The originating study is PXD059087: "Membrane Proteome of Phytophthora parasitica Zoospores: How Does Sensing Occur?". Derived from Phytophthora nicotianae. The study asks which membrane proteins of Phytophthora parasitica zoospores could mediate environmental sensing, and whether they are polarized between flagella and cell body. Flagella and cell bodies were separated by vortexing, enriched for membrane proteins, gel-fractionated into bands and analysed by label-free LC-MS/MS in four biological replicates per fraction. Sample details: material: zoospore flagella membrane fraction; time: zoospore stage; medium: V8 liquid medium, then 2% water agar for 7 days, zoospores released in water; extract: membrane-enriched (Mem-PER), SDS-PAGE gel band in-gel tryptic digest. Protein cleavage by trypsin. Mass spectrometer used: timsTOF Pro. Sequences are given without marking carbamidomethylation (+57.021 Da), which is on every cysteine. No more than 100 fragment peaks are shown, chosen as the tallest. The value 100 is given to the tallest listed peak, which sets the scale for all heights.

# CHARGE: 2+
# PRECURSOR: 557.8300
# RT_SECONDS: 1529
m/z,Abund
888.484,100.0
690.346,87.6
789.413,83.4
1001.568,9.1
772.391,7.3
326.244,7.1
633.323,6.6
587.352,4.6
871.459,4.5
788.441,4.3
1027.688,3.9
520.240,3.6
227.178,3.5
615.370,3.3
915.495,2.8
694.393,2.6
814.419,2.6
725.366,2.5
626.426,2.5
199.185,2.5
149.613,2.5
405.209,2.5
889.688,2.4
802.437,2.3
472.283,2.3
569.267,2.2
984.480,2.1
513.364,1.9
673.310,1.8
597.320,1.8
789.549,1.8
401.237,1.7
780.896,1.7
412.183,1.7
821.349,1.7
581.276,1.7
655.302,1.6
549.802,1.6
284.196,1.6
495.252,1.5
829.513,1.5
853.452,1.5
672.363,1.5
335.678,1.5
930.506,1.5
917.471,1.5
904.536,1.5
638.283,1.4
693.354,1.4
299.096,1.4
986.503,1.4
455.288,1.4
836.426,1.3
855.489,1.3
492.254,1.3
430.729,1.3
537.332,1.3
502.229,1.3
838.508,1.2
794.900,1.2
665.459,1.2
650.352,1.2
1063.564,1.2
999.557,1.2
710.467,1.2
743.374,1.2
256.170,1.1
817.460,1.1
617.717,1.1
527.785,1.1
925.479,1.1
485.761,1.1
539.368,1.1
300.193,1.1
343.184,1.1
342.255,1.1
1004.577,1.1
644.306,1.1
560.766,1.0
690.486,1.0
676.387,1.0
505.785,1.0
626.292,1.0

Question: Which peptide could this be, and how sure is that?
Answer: ILVVGLDNSGK (99%)

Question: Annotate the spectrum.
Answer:
405.209  y4
520.240  y5
633.323  y6
690.346  y7
789.413  y8
888.484  y9
1001.568  y10
227.178  b2
326.244  b3
502.229  y5-H2O
772.391  y8-NH3
871.459  y9-NH3
199.185  a2

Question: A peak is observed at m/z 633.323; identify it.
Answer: m/z 633.323 is labelled y6, which refers to the last 6 residues (LDNSGK), charge 1+.

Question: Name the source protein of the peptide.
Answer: ADP-ribosylation factor-like protein 6 (L914_10132, W2NAC4), residues 20 to 30; number of other genes with the same peptide: 4.